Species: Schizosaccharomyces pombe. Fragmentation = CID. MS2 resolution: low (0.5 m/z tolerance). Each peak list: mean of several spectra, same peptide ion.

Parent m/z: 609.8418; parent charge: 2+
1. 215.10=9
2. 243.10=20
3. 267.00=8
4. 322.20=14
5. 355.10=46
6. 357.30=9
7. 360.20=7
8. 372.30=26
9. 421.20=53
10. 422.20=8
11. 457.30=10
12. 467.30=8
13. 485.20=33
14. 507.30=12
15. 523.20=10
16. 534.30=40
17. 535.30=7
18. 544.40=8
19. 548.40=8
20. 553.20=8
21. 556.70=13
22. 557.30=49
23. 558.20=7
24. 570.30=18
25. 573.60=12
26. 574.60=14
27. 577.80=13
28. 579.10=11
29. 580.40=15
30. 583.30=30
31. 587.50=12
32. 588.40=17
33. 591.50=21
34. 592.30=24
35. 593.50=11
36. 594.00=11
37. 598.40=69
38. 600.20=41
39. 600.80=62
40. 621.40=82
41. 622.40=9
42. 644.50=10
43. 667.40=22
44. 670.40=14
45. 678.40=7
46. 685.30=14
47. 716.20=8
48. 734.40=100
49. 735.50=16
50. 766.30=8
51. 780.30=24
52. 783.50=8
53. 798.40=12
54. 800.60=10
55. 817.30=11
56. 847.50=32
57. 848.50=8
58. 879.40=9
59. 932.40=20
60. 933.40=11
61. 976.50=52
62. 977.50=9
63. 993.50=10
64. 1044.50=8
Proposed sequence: LEEILSIVM(+15.99)R - secure
PTMs: oxidation on M9 | Cleavages seen: 9 of 9 | Source protein: Putative aldehyde dehydrogenase-like protein C21C3 (SPBC21C3.15c, Q9P7K9) | Protein positions: 254-263 | Organism: Schizosaccharomyces pombe | Residues whose order the peaks leave open: none
Annotated peaks:
1. 215.10=9 a2
2. 243.10=20 b2
3. 267.00=8 unassigned
4. 322.20=14 y2
5. 355.10=46 unassigned
6. 357.30=9 unassigned
7. 360.20=7 unassigned
8. 372.30=26 b3
9. 421.20=53 y3
10. 422.20=8 y3 M+1
11. 457.30=10 a4
12. 467.30=8 b4-H2O
13. 485.20=33 b4
14. 507.30=12 unassigned
15. 523.20=10 unassigned
16. 534.30=40 y4
17. 535.30=7 y4 M+1
18. 544.40=8 y9-H2O^2
19. 548.40=8 unassigned
20. 553.20=8 y9^2
21. 556.70=13 unassigned
22. 557.30=49 unassigned
23. 558.20=7 unassigned
24. 570.30=18 a5
25. 573.60=12 unassigned
26. 574.60=14 unassigned
27. 577.80=13 unassigned
28. 579.10=11 unassigned
29. 580.40=15 b5-H2O
30. 583.30=30 unassigned
31. 587.50=12 unassigned
32. 588.40=17 unassigned
33. 591.50=21 unassigned
34. 592.30=24 unassigned
35. 593.50=11 unassigned
36. 594.00=11 unassigned
37. 598.40=69 b5
38. 600.20=41 unassigned
39. 600.80=62 precursor-H2O^2
40. 621.40=82 y5
41. 622.40=9 y5 M+1
42. 644.50=10 unassigned
43. 667.40=22 b6-H2O
44. 670.40=14 unassigned
45. 678.40=7 unassigned
46. 685.30=14 b6
47. 716.20=8 unassigned
48. 734.40=100 y6
49. 735.50=16 y6 M+1
50. 766.30=8 unassigned
51. 780.30=24 unassigned
52. 783.50=8 unassigned
53. 798.40=12 b7
54. 800.60=10 unassigned
55. 817.30=11 unassigned
56. 847.50=32 y7
57. 848.50=8 y7 M+1
58. 879.40=9 unassigned
59. 932.40=20 unassigned
60. 933.40=11 unassigned
61. 976.50=52 y8
62. 977.50=9 y8 M+1
63. 993.50=10 unassigned
64. 1044.50=8 b9